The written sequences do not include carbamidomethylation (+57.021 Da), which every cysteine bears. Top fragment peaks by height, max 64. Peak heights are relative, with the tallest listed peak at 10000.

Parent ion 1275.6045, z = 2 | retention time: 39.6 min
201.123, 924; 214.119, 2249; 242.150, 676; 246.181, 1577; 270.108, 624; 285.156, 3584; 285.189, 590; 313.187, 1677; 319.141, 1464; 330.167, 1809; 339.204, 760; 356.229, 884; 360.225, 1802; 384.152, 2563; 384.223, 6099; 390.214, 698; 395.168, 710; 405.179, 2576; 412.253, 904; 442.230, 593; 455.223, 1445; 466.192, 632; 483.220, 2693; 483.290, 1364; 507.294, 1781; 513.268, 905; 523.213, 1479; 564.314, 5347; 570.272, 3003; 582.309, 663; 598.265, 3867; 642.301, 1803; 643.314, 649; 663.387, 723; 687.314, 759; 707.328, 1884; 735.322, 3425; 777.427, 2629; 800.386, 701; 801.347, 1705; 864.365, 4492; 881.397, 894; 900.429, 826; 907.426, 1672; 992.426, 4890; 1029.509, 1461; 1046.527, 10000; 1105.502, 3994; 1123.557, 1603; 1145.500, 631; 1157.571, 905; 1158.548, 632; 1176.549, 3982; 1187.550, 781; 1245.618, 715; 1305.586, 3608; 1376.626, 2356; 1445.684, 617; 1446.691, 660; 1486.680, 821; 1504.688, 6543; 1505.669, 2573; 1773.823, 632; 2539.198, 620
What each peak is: y2 +VK at 246.181 | y3 +N at 360.225 | y4 +F at 507.294 | y5 +G at 564.314 | y6 +V at 663.387 | y7 +N at 777.427 | y10 +PGD at 1046.527 | y12 +AQ at 1245.618 | y14 +AE at 1445.684 | b2 +SI at 201.123 | b3 +E at 330.167 | b5 +MH at 598.265 | b6 +H at 735.322 | b7 +E at 864.365 | b8 +Q at 992.426 | b9 +L at 1105.502 | b10 +A at 1176.549 | b11 +E at 1305.586 | b12 +A at 1376.626 | b13 +Q at 1504.688 | y10-NH3 at 1029.509 | y11-NH3 at 1157.571 | b10-H2O at 1158.548 | b13-H2O at 1486.680 | a5 at 570.272 | a6 at 707.328 | int(NV) at 214.119 | int(QL) at 242.150 | int(PGD) at 270.108 | int(QLA) at 313.187 | int(GFN) at 319.141 | int(PGDN) at 384.152 | int(HEQ) at 395.168 | int(EQLA) at 442.230 | int(PGDNV) at 483.220 | y14 iso1 at 1446.691
Hits:
- SIEMHHEQLAEAQPGDNVGFNVK: 99%
Bonds covered: 17 of 22
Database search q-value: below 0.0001
Residues the ladder does not order: S1-I2, M4-H5, P14-D16, V22-K23

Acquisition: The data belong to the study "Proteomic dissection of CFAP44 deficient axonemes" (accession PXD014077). The biological source of the sample is Leishmania mexicana MHOM/GT/2001/U1103. Promastigotes extracted with 1% octylglucoside, then 1M NaCl; flagellar skeletons purified by sucrose gradient centrifugation; FASP tryptic digestion; LC-MS/MS on Q Exactive; label-free quantitation (SINQ). The sample: strain: MHOM/GT/2001/U1103 Cas9 T7; material: flagellar skeletons (axonemes) of promastigotes; genotype: parental (Cas9 T7); extract: detergent- and salt-insoluble flagellar skeleton fraction. For digestion, trypsin was used. Fragmentation by HCD; spectra measured on Q Exactive.